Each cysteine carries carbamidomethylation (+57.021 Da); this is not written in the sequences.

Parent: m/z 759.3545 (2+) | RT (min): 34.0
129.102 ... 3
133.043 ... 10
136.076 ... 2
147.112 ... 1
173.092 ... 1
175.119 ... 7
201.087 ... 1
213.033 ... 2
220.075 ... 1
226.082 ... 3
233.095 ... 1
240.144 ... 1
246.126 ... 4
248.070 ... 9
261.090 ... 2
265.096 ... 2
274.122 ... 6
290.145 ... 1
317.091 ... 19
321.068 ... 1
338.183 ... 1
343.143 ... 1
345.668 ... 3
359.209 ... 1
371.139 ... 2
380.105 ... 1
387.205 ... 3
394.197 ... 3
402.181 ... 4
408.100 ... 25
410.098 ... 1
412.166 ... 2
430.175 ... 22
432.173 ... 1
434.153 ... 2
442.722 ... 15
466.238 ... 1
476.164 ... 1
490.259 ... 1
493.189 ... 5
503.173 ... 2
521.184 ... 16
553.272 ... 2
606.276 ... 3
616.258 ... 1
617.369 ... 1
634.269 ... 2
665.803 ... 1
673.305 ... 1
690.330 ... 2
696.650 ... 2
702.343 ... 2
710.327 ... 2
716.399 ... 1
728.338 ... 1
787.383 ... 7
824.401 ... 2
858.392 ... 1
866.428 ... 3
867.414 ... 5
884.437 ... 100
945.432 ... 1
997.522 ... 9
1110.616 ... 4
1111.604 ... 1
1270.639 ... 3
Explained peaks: 133.04 [imm C(cam)] | 136.08 [imm Y] | 175.12 [y1] | 220.08 [a2] | 246.13 [int. CL-CO] | 248.07 [b2] | 274.12 [int. CL] | 321.07 [int. CC] | 338.18 [y2] | 345.67 [y6^2+] | 380.11 [a3] | 387.21 [int. CLI] | 394.20 [y7^2+] | 408.10 [b3] | 434.15 [int. CCL] | 442.72 [y8^2+] | 466.24 [y4] | 490.26 [y9-H2O^2+] | 493.19 [a4] | 503.17 [b4-H2O] | 521.18 [b4] | 553.27 [y5] | 606.28 [a5] | 616.26 [b5-H2O] | 634.27 [b5] | 673.31 [y6-NH3] | 690.33 [y6] | 787.38 [y7] | 866.43 [y8-H2O] | 867.41 [y8-NH3] | 884.44 [y8] | 997.52 [y9] | 1270.64 [y11]
Candidates:
1) SCCLIPPHSGAYR - 99%
Calculated monoisotopic mass: 1516.6915 Da; Precursor mass error: +1.9 ppm; Bonds covered: 10 of 12; Protein match: Gamma-crystallin B (CRYGB, P07316); Residues: 78-90; Precursor neutral mass: 1516.694 Da

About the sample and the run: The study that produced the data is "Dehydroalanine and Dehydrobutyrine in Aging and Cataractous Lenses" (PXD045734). Sample from Homo sapiens. Experimental condition: material: lens fiber cells; extract: urea-insoluble fraction; lens region: outer nucleus. Proteolysis was carried out with trypsin. These are HCD spectra acquired on Q Exactive.